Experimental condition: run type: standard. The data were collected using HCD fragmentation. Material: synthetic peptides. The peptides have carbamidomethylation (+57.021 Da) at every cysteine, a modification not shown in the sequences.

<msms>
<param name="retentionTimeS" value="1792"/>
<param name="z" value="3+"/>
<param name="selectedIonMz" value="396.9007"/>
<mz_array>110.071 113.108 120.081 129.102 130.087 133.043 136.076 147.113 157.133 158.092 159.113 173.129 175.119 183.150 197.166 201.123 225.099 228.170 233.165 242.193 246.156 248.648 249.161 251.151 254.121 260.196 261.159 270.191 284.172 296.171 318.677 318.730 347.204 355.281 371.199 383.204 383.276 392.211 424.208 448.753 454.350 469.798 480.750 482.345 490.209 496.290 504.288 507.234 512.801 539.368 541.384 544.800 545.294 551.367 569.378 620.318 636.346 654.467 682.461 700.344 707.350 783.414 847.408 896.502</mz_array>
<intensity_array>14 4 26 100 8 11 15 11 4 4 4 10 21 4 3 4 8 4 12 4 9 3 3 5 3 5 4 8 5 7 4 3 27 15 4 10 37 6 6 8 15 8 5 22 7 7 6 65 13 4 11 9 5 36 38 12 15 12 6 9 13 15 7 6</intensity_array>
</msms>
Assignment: RIIVSLCTAR [99%]
Modifications: only the fixed ones
Precursor mass error: -0.5 ppm
Matched intensity: 51%
Cleavages seen: 8 of 9
Measured neutral mass: 1187.680 Da
Order not fixed by the main ion series: R1-I2
Matched peaks: C(cam) immonium at 133.043, y1-NH3 at 158.092, int SL-CO at 173.129, y1 at 175.119, int SL at 201.123, b4-NH3++ at 233.165, y2 at 246.156, y4++ at 254.121, b2 at 270.191, y3 at 347.204, a3 at 355.281, b3 at 383.276, a4 at 454.350, b4 at 482.345, y4-NH3 at 490.209, y4 at 507.234, a5 at 541.384, b5-H2O at 551.367, b5 at 569.378, y5 at 620.318, a6 at 654.467, b6 at 682.461, y6 at 707.350